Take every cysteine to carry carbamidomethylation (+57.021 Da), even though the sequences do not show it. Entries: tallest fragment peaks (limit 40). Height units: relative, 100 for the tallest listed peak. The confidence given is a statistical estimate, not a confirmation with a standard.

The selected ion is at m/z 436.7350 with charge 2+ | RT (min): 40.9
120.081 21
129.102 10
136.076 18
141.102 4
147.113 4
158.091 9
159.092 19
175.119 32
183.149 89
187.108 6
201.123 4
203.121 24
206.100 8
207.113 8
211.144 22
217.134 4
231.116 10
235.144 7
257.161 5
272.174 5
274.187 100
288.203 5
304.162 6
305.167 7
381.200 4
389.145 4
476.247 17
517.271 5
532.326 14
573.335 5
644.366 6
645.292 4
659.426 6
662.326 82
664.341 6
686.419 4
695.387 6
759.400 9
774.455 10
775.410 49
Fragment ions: 158.091 = y1-NH3+ | 159.092 = imm(W) | 175.119 = y1+ | 183.149 = a2+ | 211.144 = b2+ | 257.161 = y2-NH3+ | 274.187 = y2+ | 389.145 = internal-WSD | 476.247 = y4+ | 662.326 = y5+ | 775.410 = y6+
What it could be:
1. PLWSDVR | 99%
Elemental formula: C40H61N11O11
Matched intensity: 65%
Backbone bonds with an ion: 5 of 6
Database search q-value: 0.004
Cleavage: one end was not made by the enzyme
Residues whose order the peaks leave open: S4-D5

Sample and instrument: Conditions of this sample: organism: Metallosphaera javensis; material: whole cells; treatment: none (host monoculture). Proteins were subjected to digestion with trypsin. The fragmentation method was HCD, and the measurements were made on Orbitrap Exploris 480.